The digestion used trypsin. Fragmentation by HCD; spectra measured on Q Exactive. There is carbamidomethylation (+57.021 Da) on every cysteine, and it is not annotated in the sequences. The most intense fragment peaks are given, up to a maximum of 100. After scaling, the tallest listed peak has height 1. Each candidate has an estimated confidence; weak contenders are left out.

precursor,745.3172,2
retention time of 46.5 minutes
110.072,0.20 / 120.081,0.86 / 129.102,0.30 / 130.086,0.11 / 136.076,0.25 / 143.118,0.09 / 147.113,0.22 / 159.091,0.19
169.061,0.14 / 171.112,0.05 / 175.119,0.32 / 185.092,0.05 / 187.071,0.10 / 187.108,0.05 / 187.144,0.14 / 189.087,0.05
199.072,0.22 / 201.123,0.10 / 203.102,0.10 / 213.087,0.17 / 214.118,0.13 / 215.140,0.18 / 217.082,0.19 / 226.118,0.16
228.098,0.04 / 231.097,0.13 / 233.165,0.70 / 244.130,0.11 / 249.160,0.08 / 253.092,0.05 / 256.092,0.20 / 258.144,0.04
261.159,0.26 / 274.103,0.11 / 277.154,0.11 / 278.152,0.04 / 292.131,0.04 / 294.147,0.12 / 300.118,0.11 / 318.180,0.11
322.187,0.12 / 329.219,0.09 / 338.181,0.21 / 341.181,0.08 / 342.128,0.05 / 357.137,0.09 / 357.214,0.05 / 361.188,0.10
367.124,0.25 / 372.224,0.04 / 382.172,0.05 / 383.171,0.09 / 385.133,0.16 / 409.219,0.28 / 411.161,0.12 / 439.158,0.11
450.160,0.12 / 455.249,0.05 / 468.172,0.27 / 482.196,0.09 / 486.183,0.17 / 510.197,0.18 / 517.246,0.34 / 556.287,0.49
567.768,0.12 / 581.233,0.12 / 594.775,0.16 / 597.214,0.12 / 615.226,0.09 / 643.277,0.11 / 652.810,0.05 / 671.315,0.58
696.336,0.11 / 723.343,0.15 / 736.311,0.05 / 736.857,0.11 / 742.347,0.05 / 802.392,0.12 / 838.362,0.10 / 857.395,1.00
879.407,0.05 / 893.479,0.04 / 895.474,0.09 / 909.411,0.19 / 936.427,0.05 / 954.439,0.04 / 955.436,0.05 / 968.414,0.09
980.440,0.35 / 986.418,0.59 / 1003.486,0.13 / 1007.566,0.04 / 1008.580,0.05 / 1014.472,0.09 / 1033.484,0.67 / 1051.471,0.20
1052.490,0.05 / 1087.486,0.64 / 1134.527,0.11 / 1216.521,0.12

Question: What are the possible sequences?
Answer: EGSETEWDFAYR 99%

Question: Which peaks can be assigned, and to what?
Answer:
m/z 857.395: y6
m/z 120.081: imm. F
m/z 1087.486: y8
m/z 671.315: y5
m/z 556.287: y4
m/z 175.119: y1
m/z 409.219: y3
m/z 136.076: imm. Y
m/z 338.181: y2
m/z 256.092: b3-H2O
m/z 159.091: imm. W
m/z 486.183: b5-H2O
m/z 385.133: b4-H2O
m/z 169.061: b2-H2O
m/z 1216.521: y9
m/z 643.277: y10-H2O++
m/z 274.103: b3
m/z 187.071: b2
m/z 615.226: b6-H2O
m/z 736.311: precursor-H2O++

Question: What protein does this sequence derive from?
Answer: Aminopeptidase N (PSYICH_LOCUS12942, A0A9P0GJL7), residues 855 to 866.

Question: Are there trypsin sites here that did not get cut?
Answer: There are none.